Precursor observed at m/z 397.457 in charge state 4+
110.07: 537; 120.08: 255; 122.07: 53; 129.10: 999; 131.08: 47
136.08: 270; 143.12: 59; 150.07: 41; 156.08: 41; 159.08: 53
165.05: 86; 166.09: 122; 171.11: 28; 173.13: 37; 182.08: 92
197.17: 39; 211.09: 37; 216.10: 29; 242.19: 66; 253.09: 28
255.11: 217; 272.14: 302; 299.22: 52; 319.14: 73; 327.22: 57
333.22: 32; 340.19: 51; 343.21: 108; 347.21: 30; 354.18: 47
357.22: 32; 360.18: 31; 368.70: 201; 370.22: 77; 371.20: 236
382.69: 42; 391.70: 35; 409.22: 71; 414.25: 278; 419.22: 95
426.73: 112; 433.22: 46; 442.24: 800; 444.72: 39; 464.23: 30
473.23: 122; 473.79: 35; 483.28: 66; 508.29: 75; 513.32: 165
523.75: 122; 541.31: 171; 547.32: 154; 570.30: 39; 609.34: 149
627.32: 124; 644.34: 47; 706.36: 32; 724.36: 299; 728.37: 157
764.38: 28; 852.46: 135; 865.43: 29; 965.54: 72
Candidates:
- DRVAVTGGIRQDHY (confidence 0.99)
Modified residues: none | Chemical formula: C67H107N23O22 | Intensity explained: 52% | Bonds covered: 8 of 13 | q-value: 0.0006 | Protein match: Putative Vitamin B12 transporter BtuB (NITMOv2_1830, A0A0K2GBC1) | Species: Nitrospira moscoviensis | Measured neutral mass: 1585.799 Da | Order taken from the database: D1-R2, G8-D12
Fragment assignments:
110.07  Imm-H
131.08  internal TG-28
136.08  Imm-Y
143.12  internal VA-28
159.08  internal TG
171.11  internal VA
182.08  y1
216.10  internal TGG
253.09  internal DH
255.11  b2-17
272.14  b2
319.14  y2
327.22  internal RVA
343.21  a3
354.18  b3-17
371.20  b3
414.25  a4
426.73  b9-17^2
442.24  b4
444.72  y7^2
464.23  y8-18^2
473.23  y8^2
513.32  a5
523.75  y9^2
541.31  b5
852.46  b9-17
Apparently also in the isolation window: VKLKDTVRSF/3 at m/z 398.24, with y1 166.09, y3 409.22, y4 508.29, y5 609.34, y6 724.36, y8 965.54

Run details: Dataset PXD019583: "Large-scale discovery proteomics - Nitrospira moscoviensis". Sample source (organism): Nitrospira moscoviensis. Experimental condition: strain: M-1; genome: NZ_CP011801.1; material: cells; medium: NOB mineral salts medium with nitrite; setting: membrane bioreactor, steady state; extract: membrane protein fraction (DDM solubilised). Proteins were proteolysed with chymotrypsin. The spectra were recorded on Q Exactive.